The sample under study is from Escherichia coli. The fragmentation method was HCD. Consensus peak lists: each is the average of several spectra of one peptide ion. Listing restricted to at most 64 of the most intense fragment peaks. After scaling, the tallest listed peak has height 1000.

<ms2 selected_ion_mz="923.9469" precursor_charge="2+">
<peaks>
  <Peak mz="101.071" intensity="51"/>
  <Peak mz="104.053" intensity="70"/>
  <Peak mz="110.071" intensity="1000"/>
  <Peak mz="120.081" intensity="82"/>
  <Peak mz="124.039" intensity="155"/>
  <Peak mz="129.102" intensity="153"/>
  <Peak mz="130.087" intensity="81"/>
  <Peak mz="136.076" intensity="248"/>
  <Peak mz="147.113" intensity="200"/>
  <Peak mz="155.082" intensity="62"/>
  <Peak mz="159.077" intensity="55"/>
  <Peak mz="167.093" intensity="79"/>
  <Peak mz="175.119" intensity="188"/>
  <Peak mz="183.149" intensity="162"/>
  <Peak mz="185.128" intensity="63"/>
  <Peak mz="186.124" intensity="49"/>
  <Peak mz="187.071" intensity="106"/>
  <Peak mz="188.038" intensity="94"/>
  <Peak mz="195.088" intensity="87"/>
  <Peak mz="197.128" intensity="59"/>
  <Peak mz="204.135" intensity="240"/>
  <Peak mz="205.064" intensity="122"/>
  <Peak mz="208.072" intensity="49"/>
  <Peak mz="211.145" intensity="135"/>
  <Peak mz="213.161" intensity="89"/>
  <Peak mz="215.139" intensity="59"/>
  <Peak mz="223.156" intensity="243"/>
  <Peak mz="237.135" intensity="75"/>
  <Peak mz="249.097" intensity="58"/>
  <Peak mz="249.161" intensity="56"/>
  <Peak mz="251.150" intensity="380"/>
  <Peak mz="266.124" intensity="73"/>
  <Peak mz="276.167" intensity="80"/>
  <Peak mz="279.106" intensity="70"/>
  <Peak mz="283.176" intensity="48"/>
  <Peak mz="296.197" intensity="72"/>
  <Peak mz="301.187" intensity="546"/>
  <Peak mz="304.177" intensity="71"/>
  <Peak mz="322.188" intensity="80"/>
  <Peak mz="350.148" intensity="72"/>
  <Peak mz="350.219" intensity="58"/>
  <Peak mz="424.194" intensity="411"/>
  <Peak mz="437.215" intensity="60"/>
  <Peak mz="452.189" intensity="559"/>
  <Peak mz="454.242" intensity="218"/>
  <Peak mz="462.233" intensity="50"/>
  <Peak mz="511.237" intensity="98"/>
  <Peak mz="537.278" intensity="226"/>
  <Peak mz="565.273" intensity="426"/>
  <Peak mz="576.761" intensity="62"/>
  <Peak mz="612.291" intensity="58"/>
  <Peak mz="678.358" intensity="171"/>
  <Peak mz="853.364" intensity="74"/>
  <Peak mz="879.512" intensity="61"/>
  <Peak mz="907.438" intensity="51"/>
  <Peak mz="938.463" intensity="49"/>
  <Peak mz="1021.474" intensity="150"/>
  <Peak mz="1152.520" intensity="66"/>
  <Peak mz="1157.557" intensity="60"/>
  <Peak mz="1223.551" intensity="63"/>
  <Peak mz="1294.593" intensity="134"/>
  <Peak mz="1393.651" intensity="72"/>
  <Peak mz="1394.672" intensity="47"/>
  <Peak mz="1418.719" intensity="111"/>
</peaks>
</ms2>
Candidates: {"DAAGHLIGGN[+0.9840]NMAAVHLAN": "likely, 70%", "DAAGHLIGGNN[+0.9840]MAAVHLAN": "long shot, 25%"}
The fragments leave the site open.
Source protein: Cation/acetate symporter ActP (actP, P32705); Position in protein: 331-349; Species: Escherichia coli
Labelled peaks (top candidate):
  110.071 immonium H
  452.189 b5
  565.273 b6
  424.194 a5
  537.278 a6
  454.242 y4
  678.358 b7
  1021.474 b11
  1294.593 b14
  187.071 b2
  511.237 b11++
  322.188 internal-HLA
  266.124 internal-AGH
  1393.651 b15
  104.053 immonium M
  1152.520 b12
  1223.551 b13
  576.761 b12++
  437.215 y4-NH3
  612.291 b13++
  350.219 internal-VHL
  159.077 a2
  907.438 b10
  462.233 y9-NH3++
  1394.672 b15 M+1